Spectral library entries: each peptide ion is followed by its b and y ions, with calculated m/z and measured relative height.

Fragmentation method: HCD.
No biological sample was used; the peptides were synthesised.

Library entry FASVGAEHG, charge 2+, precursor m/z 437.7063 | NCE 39
213.098, 100 <y2>
219.113, 31 <b2>
306.145, 5 <b3>
342.141, 12 <y3>
413.178, 8 <y4>
470.199, 34 <y5>
569.268, 5 <y6>
656.300, 13 <y7>
727.337, 2 <y8>

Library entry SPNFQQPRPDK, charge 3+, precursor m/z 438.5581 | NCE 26
147.113, 13 <y1>
185.092, 21 <b2>
299.135, 3 <b3>
306.677, 10 <y5++>
359.193, 5 <y3>
370.706, 3 <y6++>
434.735, 16 <y7++>
446.203, 5 <b4>
508.270, 57 <y8++>
565.291, 100 <y9++>
574.262, 3 <b5>
584.281, 3 <b10++>
612.346, 44 <y5>
613.817, 21 <y10++>
740.405, 16 <y6>
868.464, 13 <y7>
1015.532, 2 <y8>

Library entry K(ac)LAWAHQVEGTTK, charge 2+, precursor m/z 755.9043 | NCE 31
147.113, 23 <y1>
248.160, 30 <y2>
284.197, 72 <b2>
349.208, 3 <y3>
355.234, 100 <b3>
406.230, 27 <y4>
450.233, 16 <y8++>
485.751, 12 <y9++>
535.272, 23 <y5>
541.313, 12 <b4>
578.791, 18 <y10++>
612.350, 15 <b5>
614.309, 65 <y11++>
634.341, 25 <y6>
670.852, 18 <y12++>
749.409, 19 <b6>
762.399, 29 <y7>
877.468, 22 <b7>
899.458, 86 <y8>
970.495, 83 <y9>
976.536, 20 <b8>
1105.579, 19 <b9>
1156.575, 61 <y10>
1162.600, 10 <b10>
1227.612, 85 <y11>
1263.648, 4 <b11>
1340.696, 6 <y12>

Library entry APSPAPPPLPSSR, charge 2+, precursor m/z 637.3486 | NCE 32
169.097, 15 <b2>
175.119, 2 <y1>
256.129, 13 <b3>
328.690, 3 <y6++>
353.182, 10 <b4>
377.216, 21 <y7++>
424.219, 13 <b5>
425.743, 100 <y8++>
446.236, 7 <y4>
461.261, 2 <y9++>
509.788, 7 <y10++>
521.272, 1 <b6>
553.304, 2 <y11++>
601.830, 2 <y12++>
656.373, 12 <y6>
753.425, 19 <y7>
850.478, 56 <y8>
921.515, 7 <y9>
1018.568, 13 <y10>
1105.600, 13 <y11>

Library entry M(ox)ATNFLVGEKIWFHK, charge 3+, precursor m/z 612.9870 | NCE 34
147.113, 62 <y1>
219.080, 80 <b2>
284.172, 85 <y2>
320.127, 10 <b3>
365.705, 3 <y5++>
429.753, 8 <y6++>
431.240, 56 <y3>
522.785, 44 <y8++>
572.319, 62 <y9++>
581.239, 22 <b5>
617.319, 77 <y4>
628.861, 30 <y10++>
702.395, 24 <y11++>
730.404, 62 <y5>
759.417, 24 <y12++>
777.395, 10 <b13++>
809.941, 24 <y13++>
845.459, 13 <y14++>
858.498, 28 <y6>
987.541, 7 <y7>
1044.562, 100 <y8>
1143.631, 57 <y9>
1256.715, 15 <y10>

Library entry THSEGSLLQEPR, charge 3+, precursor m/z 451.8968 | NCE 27
175.119, 4 <y1>
239.114, 7 <b2>
265.140, 5 <y4++>
272.172, 38 <y2>
300.125, 1 <b6++>
321.682, 8 <y5++>
326.146, 2 <b3>
356.667, 1 <b7++>
401.214, 22 <y3>
413.209, 1 <b8++>
455.188, 2 <b4>
529.273, 100 <y4>
599.242, 31 <b6>
642.357, 32 <y5>
712.326, 50 <b7>
755.441, 2 <y6>
825.410, 6 <b8>